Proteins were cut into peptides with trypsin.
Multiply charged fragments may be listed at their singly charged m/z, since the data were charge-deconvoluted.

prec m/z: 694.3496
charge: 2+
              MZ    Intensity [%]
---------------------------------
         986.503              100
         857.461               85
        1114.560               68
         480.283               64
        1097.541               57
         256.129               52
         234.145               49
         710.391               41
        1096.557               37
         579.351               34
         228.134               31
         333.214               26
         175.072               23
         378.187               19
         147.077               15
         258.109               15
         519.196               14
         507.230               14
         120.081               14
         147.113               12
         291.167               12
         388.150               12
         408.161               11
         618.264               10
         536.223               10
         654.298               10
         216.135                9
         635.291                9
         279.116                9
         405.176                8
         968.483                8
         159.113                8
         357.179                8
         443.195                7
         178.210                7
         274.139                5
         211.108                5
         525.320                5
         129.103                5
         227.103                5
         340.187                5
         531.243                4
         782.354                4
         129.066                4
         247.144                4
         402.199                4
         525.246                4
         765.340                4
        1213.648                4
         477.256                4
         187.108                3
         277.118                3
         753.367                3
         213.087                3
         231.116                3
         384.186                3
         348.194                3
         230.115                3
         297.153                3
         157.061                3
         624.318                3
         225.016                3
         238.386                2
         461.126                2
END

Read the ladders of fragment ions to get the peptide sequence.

The 2+ precursor ion, m/z 694.3496, has neutral mass 1386.685 Da.

y series (read from the C-terminus; start 19.018, water plus a proton):
y1 147.113: +128.095 = K
y2 234.145: +87.032 = S
y3 333.214: +99.069 = V
y4 480.283: +147.069 = F
y5 579.351: +99.068 = V
y6 710.391: +131.040 = M
y7 857.461: +147.070 = F
y8 986.503: +129.042 = E
y9 1114.560: +128.057 = Q
From the last y ion to the whole peptide (MH+): 273.13 = a gap that could be C(+57.02) + L/I

Starting from a proton (1.007), the b series reads from the N-terminus:
b2 175.072: +174.065 = a gap consistent with S + S
b3 274.139: +99.067 = V
b4 402.199: +128.060 = Q
b5 531.243: +129.044 = E

Combined: {174.065}VQEFMVFVSK. These steps give only the mass of each gap.

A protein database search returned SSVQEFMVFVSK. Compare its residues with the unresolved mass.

SS weighs 174.064, for the gap of 174.065.
The whole peptide comes to 1386.685 Da, against 1386.685 measured.

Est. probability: 99%
Fragment matches: 120.081: F immonium, 129.103: y_1-18, 147.077: a_2, 147.113: y_1, 157.061: b_2-18, 159.113: SV-28 internal, 175.072: b_2, 187.108: SV internal, 216.135: y_2-18, 228.134: VQ internal, 230.115: QE-28 internal, 231.116: MV internal, 234.145: y_2, 247.144: VF internal, 256.129: b_3-18, 258.109: QE internal, 274.139: b_3, 277.118: EF internal, 279.116: FM internal, 333.214: y_3, 357.179: VQE internal, 378.187: FMV internal, 384.186: b_4-18, 402.199: b_4, 405.176: QEF internal, 408.161: EFM internal, 477.256: MVFV internal, 480.283: y_4, 507.230: EFMV internal, 531.243: b_5, 579.351: y_5, 710.391: y_6, 857.461: y_7, 986.503: y_8, 1096.557: y_9-18, 1097.541: y_9-17, 1114.560: y_9